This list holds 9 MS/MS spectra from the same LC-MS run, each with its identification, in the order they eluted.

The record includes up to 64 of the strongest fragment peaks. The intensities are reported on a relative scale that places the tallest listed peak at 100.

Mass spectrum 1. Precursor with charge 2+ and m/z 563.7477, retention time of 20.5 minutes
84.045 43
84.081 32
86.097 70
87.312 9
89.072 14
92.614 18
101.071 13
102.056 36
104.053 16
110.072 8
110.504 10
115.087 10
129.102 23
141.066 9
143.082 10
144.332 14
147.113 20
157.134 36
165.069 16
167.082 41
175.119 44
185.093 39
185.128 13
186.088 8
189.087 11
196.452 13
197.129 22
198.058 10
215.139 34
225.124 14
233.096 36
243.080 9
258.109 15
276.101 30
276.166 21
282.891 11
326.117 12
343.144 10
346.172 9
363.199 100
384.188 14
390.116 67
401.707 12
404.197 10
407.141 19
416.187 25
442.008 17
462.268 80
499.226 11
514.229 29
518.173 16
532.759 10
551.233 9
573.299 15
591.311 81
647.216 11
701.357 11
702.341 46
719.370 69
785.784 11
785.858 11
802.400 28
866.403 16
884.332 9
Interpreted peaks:
ion	m/z
immonium E-H2O	84.045
immonium Q	101.071
a1	102.056
immonium M	104.053
y1	175.119
internal ST	189.087
a2	233.096
b2-H2O	243.080
internal QE	258.109
internal M(ox)Q	276.101
y2	276.166
y3-NH3	346.172
y3	363.199
b3-H2O	390.116
internal MM(ox)Q	407.141
y4	462.268
y8++	499.226
b4-H2O	518.173
y5-H2O	573.299
y5	591.311
b5-H2O	647.216
y6-H2O	701.357
y6-NH3	702.341
y6	719.370
y7	866.403
Call: EMM(ox)QEVSTR
Reliability: 0.99
Other contenders: none
Mods: oxidation on M3
Molecular formula: C43H75N13O18S2
Bond coverage: 8 of 8
Measured neutral mass: 1125.481 Da
Order taken from the database: none

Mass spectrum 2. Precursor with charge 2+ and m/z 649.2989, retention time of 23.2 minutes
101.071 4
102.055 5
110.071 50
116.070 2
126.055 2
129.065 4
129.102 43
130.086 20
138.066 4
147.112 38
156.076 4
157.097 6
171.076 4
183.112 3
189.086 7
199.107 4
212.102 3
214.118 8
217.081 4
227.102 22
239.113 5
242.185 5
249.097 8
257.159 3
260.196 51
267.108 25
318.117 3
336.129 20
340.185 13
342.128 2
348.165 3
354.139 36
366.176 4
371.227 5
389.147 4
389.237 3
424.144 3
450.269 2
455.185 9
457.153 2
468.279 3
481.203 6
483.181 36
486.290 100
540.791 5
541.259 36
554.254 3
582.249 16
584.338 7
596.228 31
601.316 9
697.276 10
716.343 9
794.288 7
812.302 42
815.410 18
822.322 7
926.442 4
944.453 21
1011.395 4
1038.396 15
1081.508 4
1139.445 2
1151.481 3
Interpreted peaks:
ion	m/z
immonium E	102.055
immonium H	110.071
y1-H2O	129.102
y1-NH3	130.086
y1	147.112
a2	189.086
internal PE-CO	199.107
b2	217.081
internal PE	227.102
internal EH-CO	239.113
y2-H2O	242.185
internal EH-H2O	249.097
y2	260.196
internal EH	267.108
b3-H2O	336.129
internal PEL	340.185
internal DPE	342.128
internal HEV-H2O	348.165
b3	354.139
internal HEV	366.176
y3-H2O	371.227
y3	389.237
b8++	455.185
internal DDPE	457.153
y4-H2O	468.279
internal HEVD	481.203
b4	483.181
y4	486.290
y9++	541.259
a5	554.254
b5	582.249
y5	601.316
b6	697.276
y6	716.343
b7-H2O	794.288
b7	812.302
y7	815.410
y8-H2O	926.442
y8	944.453
b9	1038.396
y9	1081.508
b10	1151.481
Call: SEHEVDDPELK
Reliability: 0.99
Other contenders: none
Mods: none
Molecular formula: C54H84N14O23
Bond coverage: 9 of 10
Measured neutral mass: 1296.583 Da
Order taken from the database: S1-E2

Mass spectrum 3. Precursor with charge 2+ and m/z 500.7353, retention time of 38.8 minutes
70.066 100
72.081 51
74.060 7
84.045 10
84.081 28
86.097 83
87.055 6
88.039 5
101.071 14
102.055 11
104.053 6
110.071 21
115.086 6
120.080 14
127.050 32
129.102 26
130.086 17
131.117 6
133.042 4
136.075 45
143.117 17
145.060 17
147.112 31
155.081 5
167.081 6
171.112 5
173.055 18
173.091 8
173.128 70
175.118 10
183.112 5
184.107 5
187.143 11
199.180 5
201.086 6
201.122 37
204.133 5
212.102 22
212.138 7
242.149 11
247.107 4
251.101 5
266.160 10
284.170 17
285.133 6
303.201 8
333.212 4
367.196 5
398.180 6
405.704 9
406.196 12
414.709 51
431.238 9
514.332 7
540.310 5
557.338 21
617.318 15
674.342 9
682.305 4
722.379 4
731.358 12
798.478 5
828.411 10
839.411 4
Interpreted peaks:
ion	m/z
immonium P	70.066
immonium K-NH3	84.081
immonium N	87.055
immonium D	88.039
immonium H	110.071
immonium F	120.080
y1-H2O	129.102
y1-NH3	130.086
a2	145.060
y1	147.112
b2	173.055
y2-H2O	266.160
y2	284.170
internal PNW	398.180
y6-NH3++	406.196
y6++	414.709
y3	431.238
y4	617.318
internal PNWFH	682.305
y5	731.358
y6	828.411
Call: GDPNWFHK
Reliability: 0.99
Other contenders: none
Mods: none
Molecular formula: C47H61N13O12
Bond coverage: 6 of 7
Measured neutral mass: 999.456 Da
Order taken from the database: G1-D2

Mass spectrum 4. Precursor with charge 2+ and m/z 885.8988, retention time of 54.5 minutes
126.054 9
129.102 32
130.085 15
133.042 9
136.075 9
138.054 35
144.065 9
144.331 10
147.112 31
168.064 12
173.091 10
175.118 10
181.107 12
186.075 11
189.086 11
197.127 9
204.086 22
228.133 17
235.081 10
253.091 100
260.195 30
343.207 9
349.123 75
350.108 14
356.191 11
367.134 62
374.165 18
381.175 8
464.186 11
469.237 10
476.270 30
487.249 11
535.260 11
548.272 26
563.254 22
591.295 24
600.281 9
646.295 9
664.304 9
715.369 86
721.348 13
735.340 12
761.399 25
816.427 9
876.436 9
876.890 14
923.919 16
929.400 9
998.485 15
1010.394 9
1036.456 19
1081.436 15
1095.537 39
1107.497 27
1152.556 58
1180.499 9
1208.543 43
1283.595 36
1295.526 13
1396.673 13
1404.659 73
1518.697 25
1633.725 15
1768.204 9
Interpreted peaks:
ion	m/z
y1-H2O	129.102
y1-NH3	130.085
immonium C(cam)	133.042
y1	147.112
internal TA	173.091
internal PV	197.127
b2-H2O	235.081
b2	253.091
y2	260.195
b3-H2O	349.123
b3-NH3	350.108
b3	367.134
b4	464.186
y4	476.270
a5	535.260
b5	563.254
y5	591.295
b6-H2O	646.295
b6	664.304
b7	735.340
y7	761.399
parent-H2O++	876.890
b9	1010.394
y9	1036.456
b10	1081.436
y10	1107.497
b11	1180.499
y11	1208.543
b12	1295.526
y13	1404.659
y14	1518.697
y15	1633.725
Call: HDNPVTAC(cam)DAVDSELK
Reliability: 0.99
Other contenders: none
Mods: carbamidomethylation on C8
Molecular formula: C72H115N21O29S
Bond coverage: 13 of 15
Measured neutral mass: 1769.783 Da
Order taken from the database: C8-D9, S13-E14

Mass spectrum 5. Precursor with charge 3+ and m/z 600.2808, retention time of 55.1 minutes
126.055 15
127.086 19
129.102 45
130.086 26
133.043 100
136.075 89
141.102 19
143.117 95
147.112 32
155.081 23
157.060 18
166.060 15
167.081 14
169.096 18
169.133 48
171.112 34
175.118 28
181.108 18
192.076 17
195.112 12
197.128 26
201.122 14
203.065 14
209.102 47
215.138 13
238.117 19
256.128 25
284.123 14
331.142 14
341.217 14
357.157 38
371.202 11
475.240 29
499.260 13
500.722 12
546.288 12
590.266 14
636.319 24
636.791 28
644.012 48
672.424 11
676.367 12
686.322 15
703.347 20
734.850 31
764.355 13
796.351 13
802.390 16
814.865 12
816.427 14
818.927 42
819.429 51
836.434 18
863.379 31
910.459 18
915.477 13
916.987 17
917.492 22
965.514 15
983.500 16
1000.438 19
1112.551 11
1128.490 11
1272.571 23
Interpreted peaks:
ion	m/z
y1-H2O	129.102
y1-NH3	130.086
immonium C(cam)	133.043
a2	143.117
y1	147.112
b2	171.112
b3	331.142
internal VC(cam)P	357.157
y3	371.202
y4	499.260
y5	636.319
y10++	636.791
y11++	686.322
y12++	734.850
y13++	814.865
y7	836.434
y8	983.500
y9	1112.551
y10	1272.571
Call: AVC(cam)PVC(cam)EFSLHQSHK
Reliability: 0.99
Other contenders: none
Mods: carbamidomethylation on C3 and carbamidomethylation on C6
Molecular formula: C77H119N23O23S2
Bond coverage: 11 of 14
Measured neutral mass: 1797.821 Da
Order taken from the database: A1-V2, S9-L10, S13-H14
Likely co-fragmented peptide: AHNSYVQHC(cam)IDWNR [z=3] - y1 175.118, b2 209.102, y3 475.240, y4 590.266, y5 703.347, y6 863.379, y7 1000.438, y8 1128.490

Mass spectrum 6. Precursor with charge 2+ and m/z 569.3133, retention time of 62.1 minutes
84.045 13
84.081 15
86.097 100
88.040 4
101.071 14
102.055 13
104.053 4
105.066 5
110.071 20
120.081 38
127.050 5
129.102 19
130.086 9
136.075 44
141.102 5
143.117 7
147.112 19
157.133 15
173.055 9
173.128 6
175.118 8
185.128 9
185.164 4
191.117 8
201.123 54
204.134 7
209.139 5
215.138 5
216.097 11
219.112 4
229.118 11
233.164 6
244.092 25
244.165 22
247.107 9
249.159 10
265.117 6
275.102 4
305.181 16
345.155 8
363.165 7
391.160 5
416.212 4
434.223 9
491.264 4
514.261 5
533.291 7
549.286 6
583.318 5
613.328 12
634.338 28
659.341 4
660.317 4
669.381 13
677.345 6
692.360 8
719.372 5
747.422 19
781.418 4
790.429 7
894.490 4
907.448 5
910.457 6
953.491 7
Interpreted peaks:
ion	m/z
immonium Q-NH3	84.045
immonium K-NH3	84.081
immonium L/I	86.097
immonium D	88.040
immonium Q	101.071
y1-H2O	129.102
y1-NH3	130.086
immonium Y	136.075
y1	147.112
a2	157.133
b2	185.128
internal LQSS	416.212
y5	549.286
b6-NH3	659.341
y6-NH3	660.317
y6	677.345
y7	790.429
y8	953.491
Call: LAYLQSSLDK
Reliability: 0.99
Other contenders: none
Mods: none
Molecular formula: C51H84N12O17
Bond coverage: 5 of 9
Measured neutral mass: 1136.612 Da
Order taken from the database: L1-A2, S6-D9
Likely co-fragmented peptide: GDAFITVETGK [z=2] - b2 173.055, y2 204.134, b3 244.092, y3 305.181, b4 391.160, y4 434.223, y5 533.291, y6 634.338, y7 747.422, y8 894.490

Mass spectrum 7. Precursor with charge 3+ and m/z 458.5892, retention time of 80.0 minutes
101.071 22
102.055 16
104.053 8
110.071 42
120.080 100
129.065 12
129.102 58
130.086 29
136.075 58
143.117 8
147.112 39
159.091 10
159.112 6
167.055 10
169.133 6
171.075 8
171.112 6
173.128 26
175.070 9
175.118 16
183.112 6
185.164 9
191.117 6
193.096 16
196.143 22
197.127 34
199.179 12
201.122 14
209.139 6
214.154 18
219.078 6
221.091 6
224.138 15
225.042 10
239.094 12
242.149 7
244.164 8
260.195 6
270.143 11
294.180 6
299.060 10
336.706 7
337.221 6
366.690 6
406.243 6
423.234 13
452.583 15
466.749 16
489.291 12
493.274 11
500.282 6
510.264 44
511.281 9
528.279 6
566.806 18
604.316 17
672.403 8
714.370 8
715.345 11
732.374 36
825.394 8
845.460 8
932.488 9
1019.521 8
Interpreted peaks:
ion	m/z
a1	101.071
y1-H2O	129.102
y1-NH3	130.086
y1	147.112
immonium W	159.091
a2	214.154
b2-H2O	224.138
b2	242.149
b3-H2O	337.221
y5++	366.690
y6++	423.234
parent-H2O+++	452.583
y7++	466.749
y3	489.291
y8++	510.264
b5-H2O	511.281
y9++	566.806
y4	604.316
y5-H2O	714.370
y5-NH3	715.345
y5	732.374
y6	845.460
y7	932.488
y8	1019.521
Call: QLLSSLQDRWK
Reliability: 0.99
Other contenders: none
Mods: none
Molecular formula: C61H100N18O18
Bond coverage: 8 of 10
Measured neutral mass: 1372.746 Da
Order taken from the database: Q1-L2, R9-W10

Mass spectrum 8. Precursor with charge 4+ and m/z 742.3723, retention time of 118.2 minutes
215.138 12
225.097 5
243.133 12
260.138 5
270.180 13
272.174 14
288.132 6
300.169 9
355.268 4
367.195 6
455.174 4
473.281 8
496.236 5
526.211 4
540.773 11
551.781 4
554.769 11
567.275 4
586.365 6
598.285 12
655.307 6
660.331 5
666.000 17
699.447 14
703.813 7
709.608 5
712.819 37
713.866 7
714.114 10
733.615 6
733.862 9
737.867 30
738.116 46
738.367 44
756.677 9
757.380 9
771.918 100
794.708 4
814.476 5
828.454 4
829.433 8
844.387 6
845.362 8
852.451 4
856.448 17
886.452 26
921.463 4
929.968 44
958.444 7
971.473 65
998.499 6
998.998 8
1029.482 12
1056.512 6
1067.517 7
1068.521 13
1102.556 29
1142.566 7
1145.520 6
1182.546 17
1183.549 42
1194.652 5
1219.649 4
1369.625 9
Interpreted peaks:
ion	m/z
internal HS	225.097
y4	473.281
b10++	554.769
y5	586.365
b11++	598.285
b12++	655.307
y17+++	666.000
y6	699.447
b13-H2O++	703.813
b13++	712.819
parent-H2O++++	737.867
parent-NH3++++	738.116
parent-NH3++++ isotope	738.367
b20+++	756.677
b7	757.380
y13++	771.918
y7	814.476
a8	828.454
y14++	829.433
b8	856.448
y15++	886.452
y16-NH3++	921.463
y16++	929.968
b9	971.473
y17++	998.499
y17++ isotope	998.998
b21-NH3++	1182.546
Call: DALRETAVDHSNDPARFQEDLLNIAR
Reliability: 0.90
Other contenders: none
Mods: none
Molecular formula: C125H200N40O44
Bond coverage: 11 of 25
Measured neutral mass: 2965.460 Da
Order taken from the database: D1-A7, P14-E19, N23-R26

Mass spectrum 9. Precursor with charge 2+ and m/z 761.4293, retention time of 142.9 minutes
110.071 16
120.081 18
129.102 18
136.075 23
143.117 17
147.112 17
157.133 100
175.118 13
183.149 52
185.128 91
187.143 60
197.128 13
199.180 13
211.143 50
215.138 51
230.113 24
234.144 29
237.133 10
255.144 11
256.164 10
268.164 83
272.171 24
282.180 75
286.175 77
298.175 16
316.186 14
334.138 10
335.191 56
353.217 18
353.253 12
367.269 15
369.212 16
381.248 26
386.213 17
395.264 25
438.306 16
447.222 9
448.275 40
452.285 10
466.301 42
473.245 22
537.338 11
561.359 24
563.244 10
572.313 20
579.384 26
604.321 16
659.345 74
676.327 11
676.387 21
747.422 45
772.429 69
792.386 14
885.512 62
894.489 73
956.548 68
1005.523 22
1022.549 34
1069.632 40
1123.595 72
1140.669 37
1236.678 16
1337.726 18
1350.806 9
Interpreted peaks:
ion	m/z
immonium F	120.081
y1-H2O	129.102
y1	147.112
a2	157.133
b2	185.128
internal IT-CO	187.143
internal IT-H2O	197.128
internal IT	215.138
internal TQ	230.113
y2	234.144
b3-H2O	268.164
b3	286.175
internal TLT-H2O	298.175
internal TLT	316.186
internal FAD	334.138
y3	335.191
b4-H2O	381.248
internal FADI	447.222
y4	448.275
y5	561.359
y6	676.387
y7	747.422
y8	894.489
y9-NH3	1005.523
y9	1022.549
y10	1123.595
y11	1236.678
y12	1337.726
Call: AITLTQFADIITSK
Reliability: 0.99
Other contenders: none
Mods: none
Molecular formula: C69H116N16O22
Bond coverage: 12 of 13
Measured neutral mass: 1520.844 Da
Order taken from the database: A1-I2

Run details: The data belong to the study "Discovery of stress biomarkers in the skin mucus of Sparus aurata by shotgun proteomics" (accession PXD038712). Sample source (organism): Sparus aurata. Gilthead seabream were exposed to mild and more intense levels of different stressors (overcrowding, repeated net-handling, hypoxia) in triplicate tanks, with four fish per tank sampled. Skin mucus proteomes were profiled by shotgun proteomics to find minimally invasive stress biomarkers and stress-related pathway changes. Recorded for this sample: material: skin mucus; treatment: hypoxia. The proteins underwent trypsin digestion. Spectra were acquired on Q Exactive.